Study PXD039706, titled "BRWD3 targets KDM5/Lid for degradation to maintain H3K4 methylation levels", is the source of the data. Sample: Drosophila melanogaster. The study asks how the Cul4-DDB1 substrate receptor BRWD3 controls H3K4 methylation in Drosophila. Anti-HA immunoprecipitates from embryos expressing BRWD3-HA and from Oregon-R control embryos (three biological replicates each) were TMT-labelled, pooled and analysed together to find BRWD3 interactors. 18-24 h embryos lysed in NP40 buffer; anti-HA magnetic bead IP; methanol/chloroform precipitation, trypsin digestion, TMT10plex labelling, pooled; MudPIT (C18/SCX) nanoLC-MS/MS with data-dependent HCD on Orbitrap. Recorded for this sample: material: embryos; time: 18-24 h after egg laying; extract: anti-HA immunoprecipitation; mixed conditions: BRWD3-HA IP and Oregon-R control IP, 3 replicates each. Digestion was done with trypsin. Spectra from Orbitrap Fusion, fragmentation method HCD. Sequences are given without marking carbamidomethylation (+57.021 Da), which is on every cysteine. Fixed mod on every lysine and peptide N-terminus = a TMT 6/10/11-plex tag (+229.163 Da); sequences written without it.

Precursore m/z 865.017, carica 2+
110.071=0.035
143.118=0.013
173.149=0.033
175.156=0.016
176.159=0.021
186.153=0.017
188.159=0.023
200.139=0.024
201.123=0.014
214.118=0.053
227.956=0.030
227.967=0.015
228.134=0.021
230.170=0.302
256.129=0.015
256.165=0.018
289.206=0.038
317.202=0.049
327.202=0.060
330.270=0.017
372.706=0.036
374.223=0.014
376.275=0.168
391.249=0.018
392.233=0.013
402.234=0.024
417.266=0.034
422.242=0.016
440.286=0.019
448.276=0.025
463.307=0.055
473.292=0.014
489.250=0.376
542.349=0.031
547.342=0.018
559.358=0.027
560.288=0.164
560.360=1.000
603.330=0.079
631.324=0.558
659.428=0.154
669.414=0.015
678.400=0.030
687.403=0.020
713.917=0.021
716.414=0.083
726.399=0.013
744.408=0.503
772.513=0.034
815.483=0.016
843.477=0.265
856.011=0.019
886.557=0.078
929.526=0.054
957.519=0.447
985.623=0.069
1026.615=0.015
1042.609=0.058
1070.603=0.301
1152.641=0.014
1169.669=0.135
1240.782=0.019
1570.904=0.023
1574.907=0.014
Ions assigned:
- y1 +K, 376.275
- y2 +S, 463.307
- y3 +P, 560.360
- y4 +V, 659.428
- y5 +L, 772.513
- y6 +N, 886.557
- y7 +V, 985.623
- y10 +AAI, 1240.782
- b1 +S, 317.202
- b2 +G, 374.223
- b3 +D, 489.250
- b4 +A, 560.288
- b5 +A, 631.324
- b6 +I, 744.408
- b7 +V, 843.477
- b8 +N, 957.519
- b9 +L, 1070.603
- b10 +V, 1169.669
- y3-H2O, 542.349
- b6-H2O, 726.399
- b10-NH3, 1152.641
- a1, 289.206
- a5, 603.330
- a6, 716.414
- a7, 815.483
- a8, 929.526
- a9, 1042.609
- p-H2O²⁺, 856.011
- int(NL-CO), 200.139
- int(VN), 214.118
- int(NL), 228.134
- int(AAI), 256.165
- int(IVN), 327.202
- int(IVNL), 440.286
- cleaved tag, 230.170
Best hit: SGDAAIVNLVPSK
P(correct): 0.99
Competing matches: none found
Intensity explained: 90% | Source protein: Elongation factor 1-alpha 1 (eEF1alpha1, P08736) | Residues: 396-408 | Neutral mass: 1728.019 Da